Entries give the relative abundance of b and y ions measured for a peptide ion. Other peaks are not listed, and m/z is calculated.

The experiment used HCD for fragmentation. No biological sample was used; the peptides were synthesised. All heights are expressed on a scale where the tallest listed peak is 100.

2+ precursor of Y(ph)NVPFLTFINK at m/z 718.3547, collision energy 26
261.156; 4 y2
358.080; 58 b2
374.240; 3 y3
457.148; 32 b3
490.284; 8 y8^2
521.308; 5 y4
539.818; 4 y9^2
622.356; 8 y5
735.440; 4 y6
814.354; 2 b6
882.508; 4 y7
915.401; 1 b7
979.561; 100 y8
1078.630; 4 y9

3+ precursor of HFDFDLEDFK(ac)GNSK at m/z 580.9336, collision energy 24
147.113; 16 y1
234.145; 5 y2
285.135; 5 b2
288.161; 3 y5^2
331.632; 4 b5^2
348.188; 3 y3
361.695; 25 y6^2
388.174; 5 b6^2
405.209; 61 y4
419.209; 12 y7^2
483.730; 4 y8^2
540.272; 4 y9^2
547.230; 9 b4
575.315; 49 y5
662.257; 100 b5
722.383; 35 y6
775.341; 76 b6
837.410; 77 y7
904.384; 20 b7
966.453; 25 y8
1019.411; 30 b8
1166.479; 5 b9

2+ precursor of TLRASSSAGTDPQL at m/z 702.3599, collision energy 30
132.102; 2 y1
260.160; 6 y2
357.213; 58 y3
371.240; 2 b3
472.240; 5 y4
524.257; 5 b11^2
529.309; 1 b5
572.783; 4 b12^2
616.341; 3 b6
636.813; 4 b13^2
703.373; 4 b7
774.410; 12 b8
831.432; 4 b9
932.480; 13 b10
1047.506; 100 b11
1144.559; 2 b12
1189.581; 2 y12
1272.618; 2 b13